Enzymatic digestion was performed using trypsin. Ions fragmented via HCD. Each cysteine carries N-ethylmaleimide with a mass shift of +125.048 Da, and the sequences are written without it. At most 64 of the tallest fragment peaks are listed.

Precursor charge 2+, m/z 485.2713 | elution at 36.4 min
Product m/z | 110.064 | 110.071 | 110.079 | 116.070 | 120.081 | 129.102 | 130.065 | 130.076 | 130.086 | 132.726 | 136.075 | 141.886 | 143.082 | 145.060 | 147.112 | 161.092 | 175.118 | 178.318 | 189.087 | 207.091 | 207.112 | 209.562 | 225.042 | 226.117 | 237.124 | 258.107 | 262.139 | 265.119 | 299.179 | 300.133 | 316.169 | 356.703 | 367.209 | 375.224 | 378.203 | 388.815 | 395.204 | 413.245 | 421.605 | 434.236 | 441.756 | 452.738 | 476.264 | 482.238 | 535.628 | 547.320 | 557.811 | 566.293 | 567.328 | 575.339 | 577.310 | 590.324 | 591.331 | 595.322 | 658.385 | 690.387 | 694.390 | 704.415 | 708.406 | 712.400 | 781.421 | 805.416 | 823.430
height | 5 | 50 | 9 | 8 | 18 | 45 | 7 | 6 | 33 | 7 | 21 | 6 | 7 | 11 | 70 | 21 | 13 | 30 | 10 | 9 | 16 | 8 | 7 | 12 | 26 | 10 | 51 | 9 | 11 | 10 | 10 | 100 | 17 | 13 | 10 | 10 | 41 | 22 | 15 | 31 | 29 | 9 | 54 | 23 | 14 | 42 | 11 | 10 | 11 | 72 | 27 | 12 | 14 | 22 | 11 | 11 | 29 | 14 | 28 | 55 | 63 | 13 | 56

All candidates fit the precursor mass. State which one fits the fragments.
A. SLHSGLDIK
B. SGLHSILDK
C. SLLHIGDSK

Choice B (SGLHSILDK). Ion types: b and y; matched: 6 for A, 14 for B and 3 for C.

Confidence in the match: near certain, 99%
Matched peaks:
mz,ion
147.112,y1 +K
262.139,y2 +D
375.224,y3 +L
575.339,y5 +SI
712.400,y6 +H
356.703,y6++
413.245,y7++ +L
441.756,y8++ +G
145.060,b2 +SG
395.204,b4 +LH
482.238,b5 +S
595.322,b6 +I
708.406,b7 +L
823.430,b8 +D
129.102,y1-H2O
130.086,y1-NH3
694.390,y6-H2O
577.310,b6-H2O
690.387,b7-H2O
805.416,b8-H2O
367.209,a4
567.328,a6
476.264,p-H2O++
110.071,immonium H